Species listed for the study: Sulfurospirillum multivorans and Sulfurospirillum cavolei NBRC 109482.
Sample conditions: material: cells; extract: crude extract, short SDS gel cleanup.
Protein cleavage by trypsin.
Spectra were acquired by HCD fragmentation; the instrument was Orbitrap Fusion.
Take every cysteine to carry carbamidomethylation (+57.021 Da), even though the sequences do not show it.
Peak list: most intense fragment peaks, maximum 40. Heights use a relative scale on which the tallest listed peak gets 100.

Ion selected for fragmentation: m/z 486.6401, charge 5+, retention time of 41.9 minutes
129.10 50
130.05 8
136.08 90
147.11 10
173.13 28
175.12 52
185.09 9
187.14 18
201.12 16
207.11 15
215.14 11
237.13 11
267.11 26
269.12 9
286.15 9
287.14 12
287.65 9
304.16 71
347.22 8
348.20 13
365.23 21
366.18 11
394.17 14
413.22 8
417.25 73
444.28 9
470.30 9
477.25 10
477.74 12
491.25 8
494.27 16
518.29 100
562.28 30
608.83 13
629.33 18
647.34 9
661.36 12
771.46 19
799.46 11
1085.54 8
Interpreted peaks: 175.12 y1 +R, 304.16 y2 +E, 417.25 y3 +L, 518.29 y4 +T, 647.34 y5 +E, 365.23 b3 +KVH, 494.27 b4 +E, 413.22 b7^2 +PSF, 477.74 b8^2 +E, 286.15 y2-H2O, 287.14 y2-NH3, 629.33 y5-H2O, 347.22 b3-H2O, 348.20 b3-NH3, 477.25 b4-NH3, 287.65 b5-NH3^2, 185.09 int. PS, 187.14 int. TL-CO, 215.14 int. TL, 237.13 int. VH, 267.11 int. HE, 366.18 int. VHE, 136.08 Y immonium
Proposed sequence: KVHEPSFEVDHKADYETLER [90%]
PTMs: none
Calculated monoisotopic mass: 2428.1659 Da
Intensity explained: 70%
Bonds covered: 9 of 19
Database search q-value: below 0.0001
Source protein: Methyl-accepting chemotaxis protein (SMUL_0810, A0AA86DXJ5)
Protein positions: 128-147
Organism: Sulfurospirillum multivorans
Observed mass: 2428.164 Da
Residues whose order the peaks leave open: K1-H3, P5-F7, V9-Y15